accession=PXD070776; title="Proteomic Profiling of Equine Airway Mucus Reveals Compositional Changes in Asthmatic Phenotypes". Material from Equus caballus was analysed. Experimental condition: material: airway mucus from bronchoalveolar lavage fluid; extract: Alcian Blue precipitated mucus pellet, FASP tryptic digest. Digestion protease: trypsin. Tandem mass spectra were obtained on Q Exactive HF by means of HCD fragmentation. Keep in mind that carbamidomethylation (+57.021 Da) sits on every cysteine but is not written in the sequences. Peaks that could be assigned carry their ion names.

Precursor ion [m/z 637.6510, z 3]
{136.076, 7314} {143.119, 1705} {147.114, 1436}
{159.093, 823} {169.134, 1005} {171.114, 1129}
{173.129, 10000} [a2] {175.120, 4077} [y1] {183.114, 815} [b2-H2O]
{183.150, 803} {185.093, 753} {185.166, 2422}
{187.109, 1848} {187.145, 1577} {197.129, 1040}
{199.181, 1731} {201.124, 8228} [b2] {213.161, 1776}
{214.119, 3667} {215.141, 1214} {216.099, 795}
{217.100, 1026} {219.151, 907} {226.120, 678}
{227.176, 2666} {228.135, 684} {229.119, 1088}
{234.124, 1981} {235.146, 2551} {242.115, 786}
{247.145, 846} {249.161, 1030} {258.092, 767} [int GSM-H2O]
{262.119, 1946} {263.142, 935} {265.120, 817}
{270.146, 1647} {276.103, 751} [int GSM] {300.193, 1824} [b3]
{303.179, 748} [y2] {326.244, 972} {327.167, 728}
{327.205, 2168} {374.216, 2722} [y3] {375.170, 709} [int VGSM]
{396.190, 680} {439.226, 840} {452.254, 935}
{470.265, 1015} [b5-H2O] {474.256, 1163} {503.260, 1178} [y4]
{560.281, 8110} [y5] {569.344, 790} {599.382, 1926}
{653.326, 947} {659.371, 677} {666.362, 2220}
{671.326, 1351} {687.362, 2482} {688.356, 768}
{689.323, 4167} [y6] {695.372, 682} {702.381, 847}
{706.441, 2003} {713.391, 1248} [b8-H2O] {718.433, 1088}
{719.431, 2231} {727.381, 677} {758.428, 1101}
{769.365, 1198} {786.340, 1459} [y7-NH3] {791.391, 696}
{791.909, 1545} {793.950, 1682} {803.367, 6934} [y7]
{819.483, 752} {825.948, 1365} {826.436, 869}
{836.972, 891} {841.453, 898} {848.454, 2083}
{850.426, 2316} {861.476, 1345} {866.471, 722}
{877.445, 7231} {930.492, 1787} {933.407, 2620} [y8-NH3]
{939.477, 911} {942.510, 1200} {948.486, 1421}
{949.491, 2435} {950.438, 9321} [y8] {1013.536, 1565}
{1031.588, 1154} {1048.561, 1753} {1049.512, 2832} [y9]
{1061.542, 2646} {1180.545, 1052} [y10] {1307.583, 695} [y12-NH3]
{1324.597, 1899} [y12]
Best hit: SLVSTVGSMVFNEGEAQR
Conf.: almost certain, 99%
Chemical formula: C80H131N23O29S
Precursor error: +5.6 ppm
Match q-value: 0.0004
From protein: Ribosome-binding protein 1 (RRBP1, F7D6P8)
Protein positions: 673-690
Organism: Equus caballus